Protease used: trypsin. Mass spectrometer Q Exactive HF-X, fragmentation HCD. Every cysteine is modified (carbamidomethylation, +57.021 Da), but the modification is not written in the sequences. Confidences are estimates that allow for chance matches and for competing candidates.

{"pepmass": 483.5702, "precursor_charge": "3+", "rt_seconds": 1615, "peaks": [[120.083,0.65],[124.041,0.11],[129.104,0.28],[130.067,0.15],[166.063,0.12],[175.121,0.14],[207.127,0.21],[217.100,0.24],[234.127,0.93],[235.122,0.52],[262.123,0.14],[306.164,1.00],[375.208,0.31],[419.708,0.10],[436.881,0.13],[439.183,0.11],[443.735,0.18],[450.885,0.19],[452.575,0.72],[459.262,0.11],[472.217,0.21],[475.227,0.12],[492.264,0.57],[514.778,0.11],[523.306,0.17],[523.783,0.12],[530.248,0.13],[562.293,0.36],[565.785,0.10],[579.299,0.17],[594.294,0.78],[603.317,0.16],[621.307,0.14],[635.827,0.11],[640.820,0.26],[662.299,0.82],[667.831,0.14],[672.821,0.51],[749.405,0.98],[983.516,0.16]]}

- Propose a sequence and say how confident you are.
  NFGM(ox)PHPEGYRK
Estimated confidence: near certain

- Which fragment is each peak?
  * 523.306 = y4+
* 749.405 = y6+
* 375.208 = y6++
* 443.735 = y7++
* 983.516 = y8+
* 492.264 = y8++
* 565.785 = y9++
* 594.294 = y10++
* 667.831 = y11++
* 262.123 = b2+
* 129.104 = y1-H2O+
* 562.293 = y10-CH4SO++
* 635.827 = y11-CH4SO++
* 234.127 = a2+
* 207.127 = int(PH-CO)
* 235.122 = int(PH)
* 439.183 = int(GM(ox)PH)
* 120.083 = immonium F

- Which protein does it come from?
  Acetyl-coenzyme A carboxylase carboxyl transferase subunit alpha (accA, A0A1D2LE85, Brochothrix thermosphacta), residues 127 to 138.

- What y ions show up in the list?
  y4, y6, y7, y8, y9, y10 and y11.